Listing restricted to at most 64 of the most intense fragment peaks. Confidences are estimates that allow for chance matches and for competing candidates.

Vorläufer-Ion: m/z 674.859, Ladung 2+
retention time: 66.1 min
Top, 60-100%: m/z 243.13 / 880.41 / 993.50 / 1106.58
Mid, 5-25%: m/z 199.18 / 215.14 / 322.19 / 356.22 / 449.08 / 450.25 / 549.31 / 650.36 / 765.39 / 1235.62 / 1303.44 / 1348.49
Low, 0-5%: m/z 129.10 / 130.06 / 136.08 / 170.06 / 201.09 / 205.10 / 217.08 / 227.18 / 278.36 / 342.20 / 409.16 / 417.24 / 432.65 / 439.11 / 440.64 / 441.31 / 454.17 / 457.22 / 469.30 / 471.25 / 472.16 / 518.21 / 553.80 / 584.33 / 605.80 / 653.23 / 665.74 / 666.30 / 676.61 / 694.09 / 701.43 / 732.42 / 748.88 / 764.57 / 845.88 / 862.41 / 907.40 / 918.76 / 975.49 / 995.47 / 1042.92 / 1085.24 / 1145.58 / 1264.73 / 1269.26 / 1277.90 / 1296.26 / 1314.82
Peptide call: LEILDDTVQRF
Confidence in the match: 0.99
Molecular formula: C60H97N15O20
Cleavages seen: 9 of 10
Taxon: Homo sapiens
Neutral mass: 1347.703 Da
Identified fragments:
y2	322.19
y3	450.25
y4	549.31
y5	650.36
y6	765.39
y7	880.41
y8	993.50
y9	1106.58
y9²⁺	553.80
y10	1235.62
b2	243.13
b3	356.22
b4	469.30
b5	584.33
y7-H2O	862.41
y8-H2O	975.49
a2	215.14
a4	441.31
IL-CO internal	199.18
DT internal	217.08
IL internal	227.18
ILD internal	342.20

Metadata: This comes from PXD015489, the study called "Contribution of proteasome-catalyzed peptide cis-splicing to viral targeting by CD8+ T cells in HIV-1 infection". Organism(s): Homo sapiens. Conditions of this sample: strain: C8166; material: T cell line cells; treatment: HIV-1 IIIB infection; extract: HLA class I-bound peptides (W6/32 immunoprecipitation). No enzymatic digestion preceded the measurement of these peptides. Measured on Orbitrap Fusion Lumos.